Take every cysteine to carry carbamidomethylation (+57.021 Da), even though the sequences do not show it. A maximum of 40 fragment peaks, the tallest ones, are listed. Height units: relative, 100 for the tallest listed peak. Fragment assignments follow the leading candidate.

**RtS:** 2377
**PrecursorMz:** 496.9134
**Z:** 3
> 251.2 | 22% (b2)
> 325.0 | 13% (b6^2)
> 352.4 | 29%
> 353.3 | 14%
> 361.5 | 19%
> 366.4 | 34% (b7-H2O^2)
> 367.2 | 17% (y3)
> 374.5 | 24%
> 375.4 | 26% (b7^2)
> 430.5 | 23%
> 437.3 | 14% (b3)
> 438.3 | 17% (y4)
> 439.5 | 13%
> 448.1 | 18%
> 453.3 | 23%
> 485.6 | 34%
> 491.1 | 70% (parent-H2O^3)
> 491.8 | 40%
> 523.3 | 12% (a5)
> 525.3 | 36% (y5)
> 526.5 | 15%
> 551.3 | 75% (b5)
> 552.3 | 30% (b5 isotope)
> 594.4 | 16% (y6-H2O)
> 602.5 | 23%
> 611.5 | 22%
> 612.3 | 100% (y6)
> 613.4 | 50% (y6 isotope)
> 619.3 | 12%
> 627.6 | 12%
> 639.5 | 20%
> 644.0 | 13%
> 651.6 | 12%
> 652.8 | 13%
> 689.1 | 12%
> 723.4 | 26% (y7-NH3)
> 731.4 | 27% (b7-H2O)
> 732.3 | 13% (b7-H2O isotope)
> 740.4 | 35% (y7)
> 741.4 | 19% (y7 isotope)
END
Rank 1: LHWGGPTQSSAYGK - 99%
PTMs: none
Elemental formula: C67H97N19O20
Matched intensity: 63%
Backbone bonds with an ion: 9 of 13
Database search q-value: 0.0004
Protein match: Cyclin-dependent kinase 12 (CDK12, Q9NYV4)
Residues: 1457-1470
Protein's organism: Homo sapiens
Measured neutral mass: 1487.718 Da

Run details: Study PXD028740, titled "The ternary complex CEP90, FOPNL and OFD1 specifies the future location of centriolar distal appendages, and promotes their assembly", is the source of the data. The sample derives from Homo sapiens. Sample details: strain: HEK293 Flp-In T-REx; material: centrosome-nucleus complexes; extract: streptavidin pull-down (BioID). Protease used: trypsin. Fragment spectra were generated by CID and measured on Orbitrap Fusion. Expect fragment mass errors of up to 0.5 m/z.